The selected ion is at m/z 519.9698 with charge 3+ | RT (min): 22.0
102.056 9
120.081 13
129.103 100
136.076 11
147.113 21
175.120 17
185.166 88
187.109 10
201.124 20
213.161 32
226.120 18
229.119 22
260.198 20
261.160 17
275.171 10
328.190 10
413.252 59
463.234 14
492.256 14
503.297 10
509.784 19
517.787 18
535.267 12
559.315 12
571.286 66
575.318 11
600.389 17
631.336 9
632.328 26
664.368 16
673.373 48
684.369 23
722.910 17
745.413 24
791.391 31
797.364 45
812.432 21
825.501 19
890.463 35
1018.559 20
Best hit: LVEVVKVTDLNSNK (99%)
Modifications: none
Formula: C68H120N18O23
Error: +6.5 ppm
Matched intensity: 48%
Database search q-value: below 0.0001
Species: Methanococcus maripaludis
Order taken from the database: E3-V4, T8-D9, L10-S12
Annotated peaks: 129.103 (y1-H2O) | 185.166 (a2) | 673.373 (y12²⁺) | 890.463 (y8) | 213.161 (b2) | 791.391 (y7) | 147.113 (y1) | 1018.559 (y9) | 509.784 (y9²⁺) | 722.910 (y13²⁺) | 261.160 (y2) | 664.368 (y12-H2O²⁺) | 559.315 (y10²⁺) | 575.318 (y5) | 328.190 (internal VEV) | 102.056 (Imm-E)
Probable co-eluting peptide: RLEGDLQIEEVGAK (3+), giving 275.171 (y3) | 571.286 (b5) | 632.328 (y6) | 684.369 (b6) | 745.413 (y7) | 812.432 (b7)

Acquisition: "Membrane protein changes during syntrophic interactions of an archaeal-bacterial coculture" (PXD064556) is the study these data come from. Species listed for the study: Nitratidesulfovibrio vulgaris str. Hildenborough and Methanococcus maripaludis S2. Protease used: trypsin. Instrument: Orbitrap Exploris 480 (fragmentation by HCD).